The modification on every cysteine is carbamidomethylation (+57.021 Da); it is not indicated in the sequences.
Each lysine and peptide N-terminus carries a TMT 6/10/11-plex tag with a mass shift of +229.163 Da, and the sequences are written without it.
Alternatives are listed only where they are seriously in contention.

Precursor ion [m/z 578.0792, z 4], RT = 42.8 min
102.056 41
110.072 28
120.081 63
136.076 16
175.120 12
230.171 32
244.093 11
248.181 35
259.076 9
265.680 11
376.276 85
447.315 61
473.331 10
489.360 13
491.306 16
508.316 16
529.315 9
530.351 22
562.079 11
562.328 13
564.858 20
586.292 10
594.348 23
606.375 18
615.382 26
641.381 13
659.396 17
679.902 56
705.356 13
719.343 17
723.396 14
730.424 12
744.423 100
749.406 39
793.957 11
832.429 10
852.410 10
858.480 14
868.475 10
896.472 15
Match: KLEGELTEEVEM[Oxidation]AK (prob. 99%)
PTMs: oxidation on M12
Chemical formula: C92[13C]12H176N19[15N]3O33S
Mass error: +3.1 ppm
Intensity explained: 60%
Cleavages seen: 9 of 13
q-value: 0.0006
Peak identities:
- imm. E, 102.056
- cleaved tag, 230.171
- y1, 376.276
- y2, 447.315
- b5^2+, 508.316
- y3-CH4SO, 530.351
- prec-CH4SO^4+, 562.079
- prec-CH4SO^4+ isotope, 562.328
- b6^2+, 564.858
- y3, 594.348
- b7-H2O^2+, 606.375
- b7^2+, 615.382
- y4-CH4SO, 659.396
- b8^2+, 679.902
- y4, 723.396
- b9^2+, 744.423
- b10^2+, 793.957
- b11^2+, 858.480

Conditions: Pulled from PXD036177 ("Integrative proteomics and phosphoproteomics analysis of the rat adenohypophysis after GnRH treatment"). The origin of the sample is Rattus norvegicus. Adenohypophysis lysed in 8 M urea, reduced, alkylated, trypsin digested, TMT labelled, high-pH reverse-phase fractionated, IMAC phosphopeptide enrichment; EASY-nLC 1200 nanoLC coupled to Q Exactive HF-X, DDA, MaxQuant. Experimental condition: material: adenohypophysis; multiplexed conditions: negative control and GnRH (gonadorelin) treated. Protease used: trypsin. Acquired with HCD fragmentation.